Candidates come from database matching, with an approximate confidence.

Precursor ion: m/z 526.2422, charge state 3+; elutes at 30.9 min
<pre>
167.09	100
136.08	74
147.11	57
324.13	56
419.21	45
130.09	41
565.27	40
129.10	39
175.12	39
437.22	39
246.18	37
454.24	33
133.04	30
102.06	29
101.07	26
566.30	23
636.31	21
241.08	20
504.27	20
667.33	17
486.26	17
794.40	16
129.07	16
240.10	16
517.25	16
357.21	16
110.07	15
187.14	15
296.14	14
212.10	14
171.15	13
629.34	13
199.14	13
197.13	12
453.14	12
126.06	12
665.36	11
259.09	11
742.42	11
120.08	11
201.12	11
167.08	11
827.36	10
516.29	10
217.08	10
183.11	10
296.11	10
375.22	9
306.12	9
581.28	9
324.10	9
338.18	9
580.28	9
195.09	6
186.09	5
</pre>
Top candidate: [Carbamidomethyl]-HELQANC[Carbamidomethyl]YEEVK [85%]
Monoisotopic mass: 1575.6988 Da
Share of listed intensity explained: 70%
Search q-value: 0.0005
Species: Equus caballus
Precursor neutral mass: 1575.705 Da
Assignments:
<pre>
167.09	100 "a(1)"
136.08	74 "Imm-Y"
147.11	57 "y(1)"
324.13	56 "b(2)"
419.21	45 "b(3)-H2O"
130.09	41 "y(1)-NH3"
565.27	40 "b(4)"
129.10	39 "y(1)-H2O"
175.12	39 "unassigned"
437.22	39 "b(3)"
246.18	37 "y(2)"
454.24	33 "unassigned"
133.04	30 "Imm-C(cam)"
102.06	29 "Imm-E"
101.07	26 "Imm-Q"
566.30	23 "unassigned"
636.31	21 "b(5)"
241.08	20 "internal EE-H2O"
504.27	20 "y(4)"
667.33	17 "y(5)"
486.26	17 "y(4)-H2O"
794.40	16 "unassigned"
129.07	16 "unassigned"
240.10	16 "unassigned"
517.25	16 "unassigned"
357.21	16 "y(3)-H2O"
110.07	15 "Imm-H"
187.14	15 "unassigned"
296.14	14 "a(2)"
212.10	14 "unassigned"
171.15	13 "unassigned"
629.34	13 "unassigned"
199.14	13 "unassigned"
197.13	12 "unassigned"
453.14	12 "internal C[Carbamidomethyl]YE"
126.06	12 "unassigned"
665.36	11 "unassigned"
259.09	11 "internal EE"
742.42	11 "unassigned"
120.08	11 "unassigned"
201.12	11 "unassigned"
167.08	11 "unassigned"
827.36	10 "y(6)"
516.29	10 "unassigned"
217.08	10 "unassigned"
183.11	10 "unassigned"
296.11	10 "internal C[Carbamidomethyl]Y-CO"
375.22	9 "y(3)"
306.12	9 "b(2)-H2O"
581.28	9 "unassigned"
324.10	9 "internal C[Carbamidomethyl]Y"
338.18	9 "unassigned"
580.28	9 "unassigned"
195.09	6 "b(1)"
186.09	5 "internal AN"
</pre>

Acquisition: Origin (species): Equus caballus. Experimental condition: material: synovial fluid; extract: ProteoMiner depleted. The digesting enzyme was trypsin. The instrument was Q Exactive.